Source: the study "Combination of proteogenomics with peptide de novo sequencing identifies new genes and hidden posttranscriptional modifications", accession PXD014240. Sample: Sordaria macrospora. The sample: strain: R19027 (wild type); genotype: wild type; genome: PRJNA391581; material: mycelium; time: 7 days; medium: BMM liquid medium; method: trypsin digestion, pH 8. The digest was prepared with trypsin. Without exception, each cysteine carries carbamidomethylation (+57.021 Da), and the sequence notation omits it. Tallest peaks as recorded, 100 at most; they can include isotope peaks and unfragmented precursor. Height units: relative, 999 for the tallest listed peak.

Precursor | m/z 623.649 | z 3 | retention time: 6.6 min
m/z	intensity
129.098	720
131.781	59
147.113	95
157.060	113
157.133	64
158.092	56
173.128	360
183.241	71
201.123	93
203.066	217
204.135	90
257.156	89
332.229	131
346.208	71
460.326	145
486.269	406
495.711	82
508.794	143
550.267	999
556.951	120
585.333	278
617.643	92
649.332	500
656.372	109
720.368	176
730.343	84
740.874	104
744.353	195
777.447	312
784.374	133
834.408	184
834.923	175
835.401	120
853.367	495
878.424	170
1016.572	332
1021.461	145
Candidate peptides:
  LSTSAANADPAATTDKKGK with a sodium ion in place of a proton (+21.982 Da) (unlocalised) (prob. 90%)
Source protein: Uncharacterized protein (SMACR_01839, A0A8S9A0M4); Residues: 61-79; Species: Sordaria macrospora
Labelled peaks: b9 at 853.367; a2 at 173.128; y10 at 1016.572; y7 at 777.447; y17^2+ at 834.923; y18^2+ at 878.424; y4 at 460.326; b11 at 1021.461; y10^2+ at 508.794; y3 at 332.229; y15^2+ at 740.874; y1 at 147.113; b2 at 201.123; parent-H2O^3+ at 617.643; y2 at 204.135